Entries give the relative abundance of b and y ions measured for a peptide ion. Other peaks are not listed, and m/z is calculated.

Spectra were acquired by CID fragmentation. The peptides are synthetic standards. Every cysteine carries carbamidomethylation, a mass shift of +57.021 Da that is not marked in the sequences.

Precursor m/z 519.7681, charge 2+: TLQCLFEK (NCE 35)
215.139 = 20 = b2
276.155 = 5 = y2
343.198 = 4 = b3
412.702 = 41 = y6^2
423.224 = 9 = y3
469.244 = 5 = y7^2
503.228 = 32 = b4
536.308 = 4 = y4
616.312 = 4 = b5
696.339 = 27 = y5
763.381 = 3 = b6
824.397 = 100 = y6
892.423 = 7 = b7

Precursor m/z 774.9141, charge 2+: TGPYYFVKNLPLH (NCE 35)
256.129 = 2 = b3
269.161 = 4 = y2
366.214 = 62 = y3
410.756 = 1 = y7^2
419.193 = 6 = b4
479.298 = 12 = y4
484.290 = 2 = y8^2
565.821 = 12 = y9^2
582.256 = 23 = b5
592.311 = 1 = b10^2
593.341 = 25 = y5
640.837 = 4 = b11^2
647.353 = 2 = y10^2
695.880 = 94 = y11^2
697.379 = 41 = b12^2
721.436 = 62 = y6
724.390 = 18 = y12^2
729.324 = 15 = b6
820.504 = 55 = y7
828.393 = 27 = b7
956.488 = 9 = b8
967.572 = 100 = y8
1070.531 = 9 = b9
1130.636 = 46 = y9
1183.615 = 95 = b10
1280.667 = 7 = b11
1293.699 = 8 = y10
1393.751 = 73 = b12

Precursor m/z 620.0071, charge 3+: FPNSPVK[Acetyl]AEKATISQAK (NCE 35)
217.124 = 7 = y4^2
218.150 = 1 = y2
245.128 = 8 = b2
359.171 = 2 = b3
423.756 = 3 = y8^2
433.241 = 4 = y4
442.237 = 2 = b8^2
446.203 = 3 = b4
488.277 = 3 = y9^2
506.759 = 3 = b9^2
523.796 = 6 = y10^2
543.256 = 2 = b5
546.325 = 6 = y5
570.806 = 100 = b10^2
606.325 = 6 = b11^2
608.848 = 16 = y11^2
642.325 = 17 = b6
647.372 = 7 = y6
656.848 = 2 = b12^2
658.383 = 5 = y12^2
706.909 = 48 = y13^2
713.390 = 15 = b13^2
718.409 = 11 = y7
750.425 = 40 = y14^2
756.906 = 2 = b14^2
807.446 = 86 = y15^2
812.430 = 7 = b7
820.936 = 3 = b15^2
846.504 = 3 = y8
855.973 = 20 = y16^2
883.467 = 2 = b8
975.547 = 1 = y9
1012.510 = 5 = b9
1046.584 = 2 = y10